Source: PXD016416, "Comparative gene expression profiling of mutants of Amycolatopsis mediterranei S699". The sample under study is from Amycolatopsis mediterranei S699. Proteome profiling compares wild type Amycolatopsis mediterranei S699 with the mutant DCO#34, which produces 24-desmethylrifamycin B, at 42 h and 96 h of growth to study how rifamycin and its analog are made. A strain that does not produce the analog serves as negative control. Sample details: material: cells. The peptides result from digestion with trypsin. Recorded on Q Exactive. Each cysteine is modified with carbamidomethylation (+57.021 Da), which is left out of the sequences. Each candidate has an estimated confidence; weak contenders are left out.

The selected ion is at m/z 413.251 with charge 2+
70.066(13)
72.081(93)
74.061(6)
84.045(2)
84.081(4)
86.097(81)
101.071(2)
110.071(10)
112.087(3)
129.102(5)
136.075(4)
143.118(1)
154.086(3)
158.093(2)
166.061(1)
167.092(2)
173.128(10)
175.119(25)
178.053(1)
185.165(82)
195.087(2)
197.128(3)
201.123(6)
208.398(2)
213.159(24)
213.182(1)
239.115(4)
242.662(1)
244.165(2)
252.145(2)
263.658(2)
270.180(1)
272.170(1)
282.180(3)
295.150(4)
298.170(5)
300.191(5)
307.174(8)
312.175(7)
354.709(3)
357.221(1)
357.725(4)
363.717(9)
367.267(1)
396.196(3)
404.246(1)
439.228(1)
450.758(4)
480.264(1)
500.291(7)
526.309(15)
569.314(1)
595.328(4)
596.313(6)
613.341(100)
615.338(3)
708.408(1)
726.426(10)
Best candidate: VLSLTHR
Assignment confidence: 99%
Chemical formula: C36H64N12O10 | Monoisotopic mass: 824.4868 Da | Taxon: Amycolatopsis mediterranei | Residues the ladder does not order: L4-T5
Explained peaks:
70.066(13) ?
72.081(93) imm(V)
74.061(6) imm(T)
84.045(2) ?
84.081(4) ?
86.097(81) imm(L/I)
101.071(2) ?
110.071(10) imm(H)
112.087(3) imm(R-NH3)
129.102(5) ?
136.075(4) ?
143.118(1) ?
154.086(3) ?
158.093(2) y1-NH3
166.061(1) ?
167.092(2) ?
173.128(10) internal LS-CO
175.119(25) y1
178.053(1) ?
185.165(82) a2
195.087(2) ?
197.128(3) ?
201.123(6) internal LS
208.398(2) ?
213.159(24) b2
213.182(1) ?
239.115(4) internal TH
242.662(1) ?
244.165(2) ?
252.145(2) ?
263.658(2) y4++
270.180(1) ?
272.170(1) ?
282.180(3) b3-H2O
295.150(4) y2-NH3
298.170(5) y5-H2O++
300.191(5) b3
307.174(8) y5++
312.175(7) y2
354.709(3) y6-H2O++
357.221(1) ?
357.725(4) ?
363.717(9) y6++
367.267(1) ?
396.196(3) y3-NH3
404.246(1) precursor-H2O++
439.228(1) internal SLTH
450.758(4) ?
480.264(1) ?
500.291(7) ?
526.309(15) y4
569.314(1) ?
595.328(4) y5-H2O
596.313(6) y5-NH3
613.341(100) y5
615.338(3) ?
708.408(1) y6-H2O
726.426(10) y6